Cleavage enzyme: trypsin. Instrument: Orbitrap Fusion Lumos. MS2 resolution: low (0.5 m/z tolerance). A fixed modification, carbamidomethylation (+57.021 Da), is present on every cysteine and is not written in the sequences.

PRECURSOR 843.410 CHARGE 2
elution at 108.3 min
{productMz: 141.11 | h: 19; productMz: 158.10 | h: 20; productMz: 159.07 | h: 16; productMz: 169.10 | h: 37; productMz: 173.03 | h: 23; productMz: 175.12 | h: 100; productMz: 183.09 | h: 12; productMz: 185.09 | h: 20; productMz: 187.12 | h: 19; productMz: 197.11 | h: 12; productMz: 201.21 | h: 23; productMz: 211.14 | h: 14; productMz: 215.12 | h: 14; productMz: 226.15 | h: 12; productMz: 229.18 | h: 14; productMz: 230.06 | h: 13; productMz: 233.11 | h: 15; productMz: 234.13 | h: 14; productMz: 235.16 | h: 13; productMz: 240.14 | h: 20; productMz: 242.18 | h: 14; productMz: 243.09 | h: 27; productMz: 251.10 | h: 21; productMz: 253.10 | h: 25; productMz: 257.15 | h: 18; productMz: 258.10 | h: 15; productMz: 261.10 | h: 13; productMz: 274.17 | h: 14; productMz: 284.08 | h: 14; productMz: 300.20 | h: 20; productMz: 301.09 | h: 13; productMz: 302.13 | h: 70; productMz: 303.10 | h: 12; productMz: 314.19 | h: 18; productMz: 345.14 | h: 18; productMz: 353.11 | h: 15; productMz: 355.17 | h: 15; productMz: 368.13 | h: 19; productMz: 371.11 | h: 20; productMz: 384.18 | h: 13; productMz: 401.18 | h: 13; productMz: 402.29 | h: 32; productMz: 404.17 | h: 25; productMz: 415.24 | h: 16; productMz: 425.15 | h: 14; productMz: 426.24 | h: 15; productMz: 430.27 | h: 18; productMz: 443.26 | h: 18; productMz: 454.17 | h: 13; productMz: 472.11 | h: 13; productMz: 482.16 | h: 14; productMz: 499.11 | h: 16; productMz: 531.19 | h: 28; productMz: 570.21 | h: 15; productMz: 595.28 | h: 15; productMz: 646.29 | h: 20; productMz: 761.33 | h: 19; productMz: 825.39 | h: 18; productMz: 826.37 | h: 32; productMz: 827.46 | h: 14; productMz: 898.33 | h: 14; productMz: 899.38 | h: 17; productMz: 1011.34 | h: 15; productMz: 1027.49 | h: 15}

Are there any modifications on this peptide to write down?
No, there is none to report.

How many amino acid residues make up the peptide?
14 residues long.

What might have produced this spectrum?
* DGEIFLLHDDNLER | 99%

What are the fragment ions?
175.12 (y1), 531.19 (y4), 646.29 (y5), 761.33 (y6), 898.33 (y7), 1011.34 (y8), 173.03 (b2), 302.13 (b3), 415.24 (b4), 158.10 (y1-NH3), 284.08 (b3-H2O), 274.17 (a3)

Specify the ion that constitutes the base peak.
What appears at m/z 175.12 is y1, namely the last residue (R), charge 1+.

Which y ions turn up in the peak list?
y1, y4, y5, y6, y7 and y8.

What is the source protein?
Glycerophosphodiester phosphodiesterase, cytoplasmic (ugpQ, P10908), residues 47 to 60.

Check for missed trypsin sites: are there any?
There are none.